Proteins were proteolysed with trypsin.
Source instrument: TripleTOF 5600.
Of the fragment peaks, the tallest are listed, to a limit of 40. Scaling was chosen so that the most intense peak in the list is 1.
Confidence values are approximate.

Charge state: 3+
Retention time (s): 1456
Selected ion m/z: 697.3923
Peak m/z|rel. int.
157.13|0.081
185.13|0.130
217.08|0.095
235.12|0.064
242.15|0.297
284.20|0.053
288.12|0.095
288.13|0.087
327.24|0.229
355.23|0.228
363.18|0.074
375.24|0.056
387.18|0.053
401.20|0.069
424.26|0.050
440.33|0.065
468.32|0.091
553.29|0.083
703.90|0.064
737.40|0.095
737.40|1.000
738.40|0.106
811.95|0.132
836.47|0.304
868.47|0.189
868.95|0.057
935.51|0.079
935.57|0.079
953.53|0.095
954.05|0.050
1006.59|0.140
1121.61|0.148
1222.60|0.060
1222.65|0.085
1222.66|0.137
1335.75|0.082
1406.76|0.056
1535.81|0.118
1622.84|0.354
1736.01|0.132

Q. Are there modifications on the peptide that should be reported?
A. Nope.

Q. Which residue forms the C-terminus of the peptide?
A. It is arginine (R).

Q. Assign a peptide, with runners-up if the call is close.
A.
- LAGLLSEALTDAVVPHQISR - 99%

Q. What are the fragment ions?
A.
ion	m/z
a2+	157.13
b2+	185.13
internal SE	217.08
internal PH	235.12
b3+	242.15
internal GLL	284.20
a4+	327.24
b4+	355.23
internal PHQ	363.18
y3+	375.24
b5+	468.32
y13++	703.90
y6+	737.40
y7+	836.47
y16++	868.47
y18++	953.53
y9+	1006.59
y10+	1121.61
y11+	1222.65
y12+	1335.75
y13+	1406.76
y14+	1535.81
y15+	1622.84

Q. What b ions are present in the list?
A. b2, b3, b4 and b5.